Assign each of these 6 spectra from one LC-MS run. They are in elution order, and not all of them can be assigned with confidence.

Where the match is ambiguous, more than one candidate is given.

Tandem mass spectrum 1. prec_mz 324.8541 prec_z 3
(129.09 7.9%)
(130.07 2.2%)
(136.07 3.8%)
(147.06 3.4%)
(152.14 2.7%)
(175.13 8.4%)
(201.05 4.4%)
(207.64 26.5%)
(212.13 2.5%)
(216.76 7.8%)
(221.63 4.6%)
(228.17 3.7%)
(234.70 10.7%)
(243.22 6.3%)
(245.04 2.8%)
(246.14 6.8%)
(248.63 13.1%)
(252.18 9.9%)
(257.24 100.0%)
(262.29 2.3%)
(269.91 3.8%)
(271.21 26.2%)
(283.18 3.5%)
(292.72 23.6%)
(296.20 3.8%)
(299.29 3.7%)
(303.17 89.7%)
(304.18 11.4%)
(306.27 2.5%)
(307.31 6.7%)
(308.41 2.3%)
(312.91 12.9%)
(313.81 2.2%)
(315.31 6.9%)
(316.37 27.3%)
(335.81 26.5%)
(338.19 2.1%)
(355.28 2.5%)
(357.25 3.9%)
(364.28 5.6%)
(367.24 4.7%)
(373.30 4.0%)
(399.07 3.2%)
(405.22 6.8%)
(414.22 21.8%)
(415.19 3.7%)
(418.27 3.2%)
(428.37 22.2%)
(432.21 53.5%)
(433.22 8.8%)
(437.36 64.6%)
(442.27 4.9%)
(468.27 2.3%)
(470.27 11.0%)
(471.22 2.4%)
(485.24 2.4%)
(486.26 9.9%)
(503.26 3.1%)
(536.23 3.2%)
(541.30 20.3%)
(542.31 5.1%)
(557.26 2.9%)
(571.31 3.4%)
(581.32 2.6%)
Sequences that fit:
1. VKQ[Deamidated]LAEGAR - very strong, 98%
Monoisotopic mass: 971.5400 Da; Observed mass: 971.540 Da; Order not shown by the fragments: K2-Q3
Labelled peaks:
mz,ion
175.13,y1
207.64,y4-H2O++
246.14,y2
252.18,y5++
271.21,b5++
303.17,y3
335.81,b6++
357.25,b3
414.22,y4-H2O
428.37,y8-H2O++
432.21,y4
433.22,y4 13C
437.36,y8++
470.27,b4
471.22,b4 13C
486.26,y5-NH3
503.26,y5
541.30,b5
542.31,b5 13C

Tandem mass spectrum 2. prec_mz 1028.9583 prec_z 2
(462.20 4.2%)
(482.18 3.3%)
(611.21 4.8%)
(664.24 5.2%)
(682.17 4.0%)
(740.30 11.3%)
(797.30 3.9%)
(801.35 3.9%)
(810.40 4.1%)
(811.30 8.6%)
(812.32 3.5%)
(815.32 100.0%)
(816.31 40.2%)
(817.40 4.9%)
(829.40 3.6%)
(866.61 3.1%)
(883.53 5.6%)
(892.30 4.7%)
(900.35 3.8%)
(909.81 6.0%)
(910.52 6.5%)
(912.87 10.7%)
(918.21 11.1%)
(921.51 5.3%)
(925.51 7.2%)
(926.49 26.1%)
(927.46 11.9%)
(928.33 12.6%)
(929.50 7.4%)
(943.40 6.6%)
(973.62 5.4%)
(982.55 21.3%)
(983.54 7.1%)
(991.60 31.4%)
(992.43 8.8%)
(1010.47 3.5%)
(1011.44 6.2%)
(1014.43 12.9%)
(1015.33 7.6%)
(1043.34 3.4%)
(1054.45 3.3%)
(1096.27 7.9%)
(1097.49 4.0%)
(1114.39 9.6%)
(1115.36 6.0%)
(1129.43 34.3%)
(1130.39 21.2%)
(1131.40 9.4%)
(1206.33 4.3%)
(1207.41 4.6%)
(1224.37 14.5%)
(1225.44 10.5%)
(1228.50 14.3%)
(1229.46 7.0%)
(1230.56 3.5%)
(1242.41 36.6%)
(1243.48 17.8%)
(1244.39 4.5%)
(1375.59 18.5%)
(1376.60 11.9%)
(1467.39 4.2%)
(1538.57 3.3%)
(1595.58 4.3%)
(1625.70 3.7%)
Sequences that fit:
1. SQSESYFVDAQPQQKEEG - very strong, 99%
Monoisotopic mass: 2055.9021 Da; Observed mass: 2055.902 Da; Order not shown by the fragments: S1-Q2, S3-E4, P12-Q14, K15-E17
Labelled peaks:
mz,ion
462.20,y4
664.24,b6-H2O
682.17,b6
797.30,y7-H2O
801.35,a7
811.30,b7-H2O
815.32,y7
816.31,y7 13C
829.40,b7
900.35,a8
921.51,y16++
928.33,b8
929.50,b8 13C
943.40,y8
982.55,b17-H2O++
991.60,b17++
1014.43,y9
1043.34,b9
1114.39,b10
1115.36,b10 13C
1129.43,y10
1130.39,y10 13C
1224.37,b11-H2O
1228.50,y11
1229.46,y11 13C
1242.41,b11
1243.48,b11 13C
1375.59,y12
1376.60,y12 13C
1538.57,y13
1595.58,b14
1625.70,y14

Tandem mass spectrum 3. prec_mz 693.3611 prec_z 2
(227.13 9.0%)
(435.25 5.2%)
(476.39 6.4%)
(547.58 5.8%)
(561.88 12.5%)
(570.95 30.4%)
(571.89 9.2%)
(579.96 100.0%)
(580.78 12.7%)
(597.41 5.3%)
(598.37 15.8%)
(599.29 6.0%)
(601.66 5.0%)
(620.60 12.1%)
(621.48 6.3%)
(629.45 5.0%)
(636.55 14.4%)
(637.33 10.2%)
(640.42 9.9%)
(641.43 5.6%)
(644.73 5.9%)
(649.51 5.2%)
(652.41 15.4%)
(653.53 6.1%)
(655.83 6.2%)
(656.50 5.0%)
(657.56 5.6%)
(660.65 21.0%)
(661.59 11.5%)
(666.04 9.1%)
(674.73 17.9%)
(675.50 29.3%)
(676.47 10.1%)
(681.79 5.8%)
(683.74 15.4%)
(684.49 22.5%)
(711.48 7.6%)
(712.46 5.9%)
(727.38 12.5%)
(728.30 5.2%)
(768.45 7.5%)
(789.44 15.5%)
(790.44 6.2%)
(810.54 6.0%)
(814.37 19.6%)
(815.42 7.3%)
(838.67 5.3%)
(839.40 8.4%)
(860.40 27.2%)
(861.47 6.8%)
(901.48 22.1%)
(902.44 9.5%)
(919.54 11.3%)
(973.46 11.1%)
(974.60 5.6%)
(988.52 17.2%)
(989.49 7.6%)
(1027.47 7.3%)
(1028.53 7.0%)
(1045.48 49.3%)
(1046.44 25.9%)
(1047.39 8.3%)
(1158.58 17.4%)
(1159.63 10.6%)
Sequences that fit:
1. LLIGSSSEYIM[Oxidation]R as its M+1 isotope - very strong, 99%
Monoisotopic mass: 1383.7068 Da; Observed mass: 1384.708 Da (M+1 peak); Order not shown by the fragments: I10-R12
Labelled peaks:
mz,ion
227.13,b2
435.25,y3
570.95,y10-H2O++
579.96,y10++
598.37,y4
599.29,y4 13C
636.55,y11++
640.42,b7-H2O
683.74,prec-H2O++
727.38,y5
728.30,y5 13C
814.37,y6
815.42,y6 13C
901.48,y7
902.44,y7 13C
988.52,y8
989.49,y8 13C
1027.47,y9-H2O
1045.48,y9
1046.44,y9 13C
1158.58,y10
1159.63,y10 13C

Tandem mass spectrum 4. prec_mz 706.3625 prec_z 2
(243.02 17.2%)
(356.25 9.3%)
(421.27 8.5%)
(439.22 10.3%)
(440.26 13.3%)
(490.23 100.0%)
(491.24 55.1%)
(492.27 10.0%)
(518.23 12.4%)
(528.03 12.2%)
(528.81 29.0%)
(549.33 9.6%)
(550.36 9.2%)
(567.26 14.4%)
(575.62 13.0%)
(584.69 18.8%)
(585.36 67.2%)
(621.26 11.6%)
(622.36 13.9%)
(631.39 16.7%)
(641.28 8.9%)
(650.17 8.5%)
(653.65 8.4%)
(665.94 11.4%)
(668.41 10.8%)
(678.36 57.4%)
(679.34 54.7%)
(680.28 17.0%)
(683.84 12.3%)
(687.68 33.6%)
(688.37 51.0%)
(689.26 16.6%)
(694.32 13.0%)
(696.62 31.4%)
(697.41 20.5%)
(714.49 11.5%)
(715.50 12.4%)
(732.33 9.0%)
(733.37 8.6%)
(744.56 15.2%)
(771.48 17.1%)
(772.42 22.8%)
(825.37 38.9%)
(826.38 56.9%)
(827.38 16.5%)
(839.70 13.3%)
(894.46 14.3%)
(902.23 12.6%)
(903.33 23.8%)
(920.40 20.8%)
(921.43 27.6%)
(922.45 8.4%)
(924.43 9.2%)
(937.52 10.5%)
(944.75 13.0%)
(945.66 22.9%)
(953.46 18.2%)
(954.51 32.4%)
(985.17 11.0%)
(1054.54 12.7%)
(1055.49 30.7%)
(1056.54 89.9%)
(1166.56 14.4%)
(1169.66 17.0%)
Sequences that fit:
1. ELLTQFGMPFAR as its M+2 isotope - strong, 90%
Monoisotopic mass: 1408.7173 Da; Observed mass: 1410.710 Da (M+2 peak); Order not shown by the fragments: E1-L2, P9-R12
Labelled peaks:
mz,ion
243.02,b2
356.25,b3
439.22,b4-H2O
490.23,y4
567.26,b5-H2O
585.36,b5
621.26,y5
678.36,y6
696.62,prec-H2O++
732.33,b6
772.42,b7-NH3
825.37,y7
903.33,b8-NH3
920.40,b8
953.46,y8
1054.54,y9

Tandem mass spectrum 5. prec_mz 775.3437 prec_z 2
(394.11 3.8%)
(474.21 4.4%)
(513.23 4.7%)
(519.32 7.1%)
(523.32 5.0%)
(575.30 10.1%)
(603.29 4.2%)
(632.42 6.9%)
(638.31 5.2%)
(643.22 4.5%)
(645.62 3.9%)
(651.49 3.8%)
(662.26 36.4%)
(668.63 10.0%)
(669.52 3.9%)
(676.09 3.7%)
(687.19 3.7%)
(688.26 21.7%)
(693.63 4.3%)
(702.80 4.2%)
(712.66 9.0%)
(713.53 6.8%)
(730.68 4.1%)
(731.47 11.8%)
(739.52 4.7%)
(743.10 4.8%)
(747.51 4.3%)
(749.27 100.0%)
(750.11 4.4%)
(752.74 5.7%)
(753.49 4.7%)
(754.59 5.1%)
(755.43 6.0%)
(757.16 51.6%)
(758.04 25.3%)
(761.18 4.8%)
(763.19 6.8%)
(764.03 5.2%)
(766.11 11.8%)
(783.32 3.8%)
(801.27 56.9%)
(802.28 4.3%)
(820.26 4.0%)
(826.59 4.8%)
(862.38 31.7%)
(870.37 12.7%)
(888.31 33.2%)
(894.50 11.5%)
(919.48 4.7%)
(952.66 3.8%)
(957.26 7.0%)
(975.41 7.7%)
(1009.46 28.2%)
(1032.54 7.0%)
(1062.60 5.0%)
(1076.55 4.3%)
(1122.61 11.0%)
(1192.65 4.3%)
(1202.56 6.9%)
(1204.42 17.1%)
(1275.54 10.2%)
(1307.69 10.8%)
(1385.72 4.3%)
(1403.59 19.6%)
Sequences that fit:
1. YDDFFLSSTQAQQ - very strong, 99%
Monoisotopic mass: 1548.6733 Da; Observed mass: 1548.673 Da; Order not shown by the fragments: Y1-D3
Labelled peaks:
mz,ion
394.11,b3
474.21,y4
513.23,a4
575.30,y5
662.26,y6
688.26,b5
749.27,y7
750.11,y7 13C
766.11,prec-H2O++
783.32,b6-H2O
801.27,b6
802.28,b6 13C
862.38,y8
870.37,b7-H2O
888.31,b7
957.26,b8-H2O
975.41,b8
1009.46,y9
1076.55,b9
1204.42,b10
1275.54,b11
1403.59,b12

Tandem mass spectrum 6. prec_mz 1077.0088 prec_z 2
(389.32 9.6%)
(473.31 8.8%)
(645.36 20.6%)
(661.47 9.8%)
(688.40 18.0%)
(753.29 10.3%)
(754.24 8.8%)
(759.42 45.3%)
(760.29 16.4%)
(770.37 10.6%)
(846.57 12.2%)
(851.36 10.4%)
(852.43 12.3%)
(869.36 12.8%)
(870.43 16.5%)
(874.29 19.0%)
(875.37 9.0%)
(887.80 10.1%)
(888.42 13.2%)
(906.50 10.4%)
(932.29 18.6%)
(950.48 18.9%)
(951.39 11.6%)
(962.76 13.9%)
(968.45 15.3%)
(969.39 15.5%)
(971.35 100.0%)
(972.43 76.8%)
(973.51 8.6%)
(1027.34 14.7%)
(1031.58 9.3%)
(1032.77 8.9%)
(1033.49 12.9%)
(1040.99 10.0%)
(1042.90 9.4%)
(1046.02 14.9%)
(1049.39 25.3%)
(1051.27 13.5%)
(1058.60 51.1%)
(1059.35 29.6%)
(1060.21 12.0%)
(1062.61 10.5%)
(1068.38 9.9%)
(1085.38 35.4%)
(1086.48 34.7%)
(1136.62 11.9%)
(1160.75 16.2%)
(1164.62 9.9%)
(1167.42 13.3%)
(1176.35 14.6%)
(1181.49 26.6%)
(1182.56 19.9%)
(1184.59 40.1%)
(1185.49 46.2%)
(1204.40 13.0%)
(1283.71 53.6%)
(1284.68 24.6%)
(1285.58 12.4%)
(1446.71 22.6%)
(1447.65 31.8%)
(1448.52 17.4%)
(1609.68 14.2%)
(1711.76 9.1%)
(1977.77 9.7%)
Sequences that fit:
1. VPSGTTYYVVNPDN[Deamidated]NENLR - weak, 40%
2. VPSGTTYYVVN[Deamidated]PDNNENLR - very weak, 25%
3. VPSGTTYYVVNPDNNENLR as its M+1 isotope - very weak, 10%
4. VPSGTTYYVVNPDNN[Deamidated]ENLR - very weak, 10%
Observed mass: 2152.003 Da
Labelled peaks under the best match:
mz,ion
645.36,y5
688.40,b7-H2O
760.29,y6
851.36,b8-H2O
869.36,b8
875.37,y7
950.48,b9-H2O
951.39,b9-H2O 13C
968.45,b9
972.43,y8
973.51,y8 13C
1086.48,y9
1164.62,b11-NH3
1181.49,b11
1182.56,b11 13C
1185.49,y10
1447.65,y12
1448.52,y12 13C
1711.76,y14

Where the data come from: Proteolysis: trypsin. The instrument in this experiment was LTQ Orbitrap Velos; ions were fragmented by CID. Fragment tolerance: 0.5 m/z.